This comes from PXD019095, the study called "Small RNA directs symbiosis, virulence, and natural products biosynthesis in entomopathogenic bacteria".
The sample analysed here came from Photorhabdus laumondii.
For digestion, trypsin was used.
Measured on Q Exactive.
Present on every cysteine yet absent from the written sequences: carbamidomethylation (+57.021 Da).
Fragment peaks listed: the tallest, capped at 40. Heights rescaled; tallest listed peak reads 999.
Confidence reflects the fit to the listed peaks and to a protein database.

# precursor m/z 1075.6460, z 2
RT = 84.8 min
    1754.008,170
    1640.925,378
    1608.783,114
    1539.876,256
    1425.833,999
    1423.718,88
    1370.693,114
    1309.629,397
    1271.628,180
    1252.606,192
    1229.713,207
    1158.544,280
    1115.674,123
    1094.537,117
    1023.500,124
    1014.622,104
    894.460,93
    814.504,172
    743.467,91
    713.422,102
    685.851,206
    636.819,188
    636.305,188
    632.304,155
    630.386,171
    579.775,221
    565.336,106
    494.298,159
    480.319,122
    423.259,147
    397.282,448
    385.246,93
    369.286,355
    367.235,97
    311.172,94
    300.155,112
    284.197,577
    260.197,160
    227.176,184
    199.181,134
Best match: LIGIITNPVNTTVAIAAEVLK, very strong
PTMs: none; Share of listed intensity explained: 60%; Bond coverage: 13 of 20; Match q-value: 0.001; Protein's organism: Photorhabdus laumondii; Precursor neutral mass: 2149.277 Da
Peak assignments: 260.197 = y2; 630.386 = y6; 743.467 = y7; 814.504 = y8; 1014.622 = y10; 1115.674 = y11; 1229.713 = y12; 1425.833 = y14; 713.422 = y14++; 1539.876 = y15; 1640.925 = y16; 1754.008 = y17; 227.176 = b2; 284.197 = b3; 397.282 = b4; 199.181 = a2; 369.286 = a4; 300.155 = AEV internal; 311.172 = NPV internal; 385.246 = GIIT internal